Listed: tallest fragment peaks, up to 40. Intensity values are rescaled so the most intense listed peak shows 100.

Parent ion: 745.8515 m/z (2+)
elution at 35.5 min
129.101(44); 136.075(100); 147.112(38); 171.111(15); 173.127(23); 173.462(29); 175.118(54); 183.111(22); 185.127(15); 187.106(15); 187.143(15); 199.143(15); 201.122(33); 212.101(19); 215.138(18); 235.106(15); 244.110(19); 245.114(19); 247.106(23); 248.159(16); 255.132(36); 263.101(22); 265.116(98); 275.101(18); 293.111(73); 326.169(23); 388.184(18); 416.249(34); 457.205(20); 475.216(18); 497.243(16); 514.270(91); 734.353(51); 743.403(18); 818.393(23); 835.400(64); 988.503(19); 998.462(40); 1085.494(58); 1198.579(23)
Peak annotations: imm Y at 136.075 | internal LS-CO at 173.127 | y1 at 175.118 | internal LS-H2O at 183.111 | internal LS at 201.122 | internal PGG at 212.101 | a2 at 265.116 | b2-H2O at 275.101 | b2 at 293.111 | b3-H2O at 388.184 | b4-H2O at 475.216 | y5-NH3 at 497.243 | y5 at 514.270 | y7 at 734.353 | y8 at 835.400 | y9 at 998.462 | y10 at 1085.494 | y11 at 1198.579
Candidate peptides: {"EYLSYTGYPGGQR": 0.99}
Modified residues: none
Calculated monoisotopic mass: 1489.6838 Da
Mass error: +3.1 ppm
Intensity explained: 62%
Bond coverage: 7 of 12
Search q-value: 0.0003
Observed mass: 1489.688 Da
Stretches of unproven order: E1-Y2, G7-Y8, P9-Q12

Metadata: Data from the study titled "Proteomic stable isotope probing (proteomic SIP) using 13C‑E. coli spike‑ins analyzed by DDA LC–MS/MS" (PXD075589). The protein sample was treated with trypsin for digestion. Peptides were fragmented with HCD and the spectra were recorded on Orbitrap Fusion.